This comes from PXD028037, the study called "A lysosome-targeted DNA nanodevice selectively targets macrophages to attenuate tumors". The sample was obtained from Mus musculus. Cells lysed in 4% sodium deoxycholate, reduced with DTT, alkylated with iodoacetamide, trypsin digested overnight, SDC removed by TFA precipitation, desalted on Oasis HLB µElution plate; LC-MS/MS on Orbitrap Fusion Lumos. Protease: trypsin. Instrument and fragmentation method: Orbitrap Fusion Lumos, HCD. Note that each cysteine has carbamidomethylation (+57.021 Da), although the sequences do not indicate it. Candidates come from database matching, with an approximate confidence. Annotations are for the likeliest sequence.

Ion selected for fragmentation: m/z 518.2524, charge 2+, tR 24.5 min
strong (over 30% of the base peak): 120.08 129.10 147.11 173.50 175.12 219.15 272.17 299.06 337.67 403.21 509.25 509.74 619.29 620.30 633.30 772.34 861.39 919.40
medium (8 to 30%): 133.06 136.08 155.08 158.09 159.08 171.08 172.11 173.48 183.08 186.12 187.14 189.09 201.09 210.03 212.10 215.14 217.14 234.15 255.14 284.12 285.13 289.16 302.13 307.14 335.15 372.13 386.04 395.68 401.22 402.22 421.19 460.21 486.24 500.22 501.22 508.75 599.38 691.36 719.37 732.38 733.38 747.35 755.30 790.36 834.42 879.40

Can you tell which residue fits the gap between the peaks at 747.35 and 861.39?
The peaks are 114.04 apart, matching asparagine (N) with residue mass 114.04.

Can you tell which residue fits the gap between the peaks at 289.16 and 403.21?
gap=114.05; residue=asparagine (N); residue mass=114.04

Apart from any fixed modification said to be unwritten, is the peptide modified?
None.

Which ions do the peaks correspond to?
immonium F 120.08 | y1-NH3 158.09 | y1 175.12 | b2 186.12 | y2 289.16 | y3 403.21 | precursor-H2O²⁺ 509.25 | precursor-NH3²⁺ 509.74 | b6 633.30 | b7 747.35 | b8 861.39

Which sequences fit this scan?
KGFGDQNNR
Assignment confidence: 90%

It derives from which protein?
GTPase IMAP family member 1 (Gimap1, P70224), residues 269 to 277.